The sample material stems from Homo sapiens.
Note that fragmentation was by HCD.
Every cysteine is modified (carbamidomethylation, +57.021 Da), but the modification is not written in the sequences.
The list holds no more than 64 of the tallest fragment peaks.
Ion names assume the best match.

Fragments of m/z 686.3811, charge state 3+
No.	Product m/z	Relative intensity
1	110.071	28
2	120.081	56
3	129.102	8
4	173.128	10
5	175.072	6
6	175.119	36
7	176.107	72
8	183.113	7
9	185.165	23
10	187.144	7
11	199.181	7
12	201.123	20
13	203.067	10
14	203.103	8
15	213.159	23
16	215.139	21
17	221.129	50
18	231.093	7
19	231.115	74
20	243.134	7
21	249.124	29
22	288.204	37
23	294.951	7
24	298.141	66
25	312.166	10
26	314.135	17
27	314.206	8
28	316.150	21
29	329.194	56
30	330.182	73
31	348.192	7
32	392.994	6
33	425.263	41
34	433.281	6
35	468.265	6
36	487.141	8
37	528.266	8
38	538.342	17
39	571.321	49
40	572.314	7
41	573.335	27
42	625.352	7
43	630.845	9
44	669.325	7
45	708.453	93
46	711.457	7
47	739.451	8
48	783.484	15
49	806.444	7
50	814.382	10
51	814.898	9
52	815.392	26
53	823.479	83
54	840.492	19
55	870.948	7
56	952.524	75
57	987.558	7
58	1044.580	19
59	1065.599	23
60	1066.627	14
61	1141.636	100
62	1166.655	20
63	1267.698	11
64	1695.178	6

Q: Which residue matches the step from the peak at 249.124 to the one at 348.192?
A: The gap comes to 99.068. The residue that fits is valine (V), residue mass 99.068.

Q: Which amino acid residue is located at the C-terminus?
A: Residue: arginine (R).

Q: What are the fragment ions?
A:
110.07: imm H
120.08: imm F
173.13: internal-TV-CO
175.12: y_1
183.11: internal-TV-H2O
185.17: internal-VL-CO
187.14: internal-TL-CO
201.12: internal-TV
203.10: internal-TT
213.16: internal-VL
215.14: internal-TL
221.13: a_2
231.12: b_2-H2O
243.13: internal-LE
249.12: b_2
288.20: y_2
314.21: internal-TVL
330.18: b_3-H2O
348.19: b_3
425.26: y_3
538.34: y_4
625.35: y_11-H2O 2+
708.45: y_6
823.48: y_7
952.52: y_8
1065.60: y_9
1166.66: y_10
1267.70: y_11

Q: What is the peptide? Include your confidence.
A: {"FTVLVTETTLEN[Deamidated]GLIHLR": "99%"}

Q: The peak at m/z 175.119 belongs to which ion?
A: Ion y_1 is the peak at m/z 175.119: the last residue (R), charge 1+.

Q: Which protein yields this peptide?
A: DNA polymerase subunit gamma-2 (POLG2, Q9UHN1), residues 439 to 456.

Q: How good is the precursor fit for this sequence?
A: Error +0.5 ppm vs. calculated m/z 686.3808.

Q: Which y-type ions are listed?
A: y1, y2, y3, y4, y6, y7, y8, y9, y10 and y11.